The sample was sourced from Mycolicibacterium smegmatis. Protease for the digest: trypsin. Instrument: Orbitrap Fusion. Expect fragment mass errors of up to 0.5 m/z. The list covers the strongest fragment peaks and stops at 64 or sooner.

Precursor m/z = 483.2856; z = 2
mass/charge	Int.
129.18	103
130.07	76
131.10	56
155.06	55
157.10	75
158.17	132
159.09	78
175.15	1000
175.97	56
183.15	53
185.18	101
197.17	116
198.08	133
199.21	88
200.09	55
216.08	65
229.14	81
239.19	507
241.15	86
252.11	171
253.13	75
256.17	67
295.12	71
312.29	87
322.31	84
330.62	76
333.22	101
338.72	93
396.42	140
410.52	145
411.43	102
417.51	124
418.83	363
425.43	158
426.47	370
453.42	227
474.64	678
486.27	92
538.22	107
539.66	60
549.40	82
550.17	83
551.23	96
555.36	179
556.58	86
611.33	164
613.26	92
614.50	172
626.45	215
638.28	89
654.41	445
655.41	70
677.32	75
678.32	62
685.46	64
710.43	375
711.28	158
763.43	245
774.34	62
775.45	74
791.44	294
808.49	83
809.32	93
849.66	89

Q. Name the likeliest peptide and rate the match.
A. VRVEAVHR
Est. probability: 0.99
Could also be: -

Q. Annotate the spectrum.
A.
175.15 → y(1) +R
312.29 → y(2) +H
611.33 → y(5) +EAV
710.43 → y(6) +V
256.17 → b(2) +VR
555.36 → b(5) +VEA
654.41 → b(6) +V
791.44 → b(7) +H
396.42 → b(7)++
157.10 → y(1)-H2O
295.12 → y(2)-NH3
239.19 → b(2)-NH3
538.22 → b(5)-NH3
626.45 → a(6)
474.64 → precursor-H2O++
655.41 → b(6) isotope
711.28 → y(6) isotope

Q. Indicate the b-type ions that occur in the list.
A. b2, b5, b6 and b7.